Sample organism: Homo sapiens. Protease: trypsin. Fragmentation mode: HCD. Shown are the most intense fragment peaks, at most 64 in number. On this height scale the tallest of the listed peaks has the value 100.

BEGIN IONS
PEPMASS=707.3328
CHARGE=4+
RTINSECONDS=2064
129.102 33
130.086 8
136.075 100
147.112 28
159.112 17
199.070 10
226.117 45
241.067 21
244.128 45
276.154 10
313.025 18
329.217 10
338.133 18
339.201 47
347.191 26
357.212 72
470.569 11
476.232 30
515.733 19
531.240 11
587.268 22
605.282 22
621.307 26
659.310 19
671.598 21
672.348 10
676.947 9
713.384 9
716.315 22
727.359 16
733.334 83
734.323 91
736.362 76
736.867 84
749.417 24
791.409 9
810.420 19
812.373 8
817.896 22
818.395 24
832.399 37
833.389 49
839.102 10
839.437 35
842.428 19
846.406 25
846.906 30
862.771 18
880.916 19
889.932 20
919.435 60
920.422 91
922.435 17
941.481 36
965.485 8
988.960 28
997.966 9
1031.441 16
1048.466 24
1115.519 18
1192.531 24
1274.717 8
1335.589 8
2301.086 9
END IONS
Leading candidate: DKLPSTAEVKEDSAYGSQSVEQ[Deamidated]EAEK
Reliability: 90%
Lower-ranked matches: DKLPSTAEVKEDSAYGSQ[Deamidated]SVEQEAEK, probability 5%
The fragments leave the site open.
PTMs: deamidation on Q22
Molecular formula: C118H188N30O50
Theoretical neutral mass: 2825.3091 Da
Share of listed intensity explained: 69%
Source protein: Nuclear factor NF-kappa-B p100 subunit (NFKB2, Q00653)
Stretches of unproven order: D1-K2, P4-A7, K10-A14
Ion assignments under the best match:
129.10,y1-H2O
130.09,y1-NH3
136.08,imm. Y
147.11,y1
226.12,b2-H2O
244.13,b2
276.15,y2
329.22,a3
339.20,b3-H2O
347.19,y3
357.21,b3
476.23,y4
515.73,y9-H2O 2+
587.27,y5-H2O
605.28,y5
713.38,b7
716.32,y6-H2O
727.36,b14-H2O 2+
734.32,y6
736.36,b14 2+
736.87,b14 2+ iso1
817.90,b15 2+
818.40,b15 2+ iso1
833.39,y7
842.43,b8
846.41,b16 2+
846.91,b16 2+ iso1
880.92,b17-H2O 2+
889.93,b17 2+
920.42,y8
941.48,b9
988.96,b19-NH3 2+
1031.44,y9-NH3
1048.47,y9
1192.53,y11